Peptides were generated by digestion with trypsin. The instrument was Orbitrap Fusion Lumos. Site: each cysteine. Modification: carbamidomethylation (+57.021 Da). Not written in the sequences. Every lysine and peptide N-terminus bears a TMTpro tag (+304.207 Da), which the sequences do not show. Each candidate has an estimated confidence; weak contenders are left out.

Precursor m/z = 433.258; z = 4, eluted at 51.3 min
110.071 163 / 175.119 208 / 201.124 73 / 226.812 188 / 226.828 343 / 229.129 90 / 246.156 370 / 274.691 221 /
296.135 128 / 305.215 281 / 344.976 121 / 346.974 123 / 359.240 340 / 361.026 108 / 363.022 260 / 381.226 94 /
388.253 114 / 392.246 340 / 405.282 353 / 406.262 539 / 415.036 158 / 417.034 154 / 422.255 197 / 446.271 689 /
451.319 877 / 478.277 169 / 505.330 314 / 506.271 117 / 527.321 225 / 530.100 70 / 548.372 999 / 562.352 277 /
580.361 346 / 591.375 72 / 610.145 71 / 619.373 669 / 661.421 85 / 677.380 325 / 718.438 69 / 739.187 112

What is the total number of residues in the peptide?
Peptide length = 11 residues.

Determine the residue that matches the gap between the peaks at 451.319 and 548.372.
The step is 97.053; proline (P) has residue mass 97.053 and matches it.

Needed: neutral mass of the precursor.
1729.003 Da, the result of (m/z minus 1.00728) times 4.

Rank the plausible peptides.
TVGDPLTGHPK
Match confidence: confident, 99%

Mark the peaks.
Imm-H = 110.07, y2++ = 274.69, internal TGH = 296.14, whole tag = 305.22, b1 = 406.26, y5++ = 422.26, y1 = 451.32, b2 = 505.33, internal PLTGH = 506.27, y7++ = 527.32, y2 = 548.37, b3 = 562.35, b4 = 677.38

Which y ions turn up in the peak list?
y1, y2, y5 and y7.